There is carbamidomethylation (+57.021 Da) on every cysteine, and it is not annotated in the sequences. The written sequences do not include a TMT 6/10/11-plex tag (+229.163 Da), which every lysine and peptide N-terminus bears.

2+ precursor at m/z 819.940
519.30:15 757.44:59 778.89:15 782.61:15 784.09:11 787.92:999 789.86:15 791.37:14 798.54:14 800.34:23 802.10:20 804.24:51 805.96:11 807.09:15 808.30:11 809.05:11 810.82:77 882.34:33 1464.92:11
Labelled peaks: 757.44: y6, 519.30: b3 +AFA, 882.34: b6 +M(ox)TN(deam), 810.82: p-H2O(2+)
Possible identities:
1. AFAM(ox)TN(deam)QILVER - tentative

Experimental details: Biological source: Mus musculus. Conditions of this sample: material: liver; strain: Collaborative Cross inbred strains (mixed); mixed: 10 Collaborative Cross mice of both sexes plus pooled reference channel. Digestion was done with trypsin. Spectra from Orbitrap Fusion Lumos, fragmentation method CID. Fragment m/z values are accurate only to about 0.5.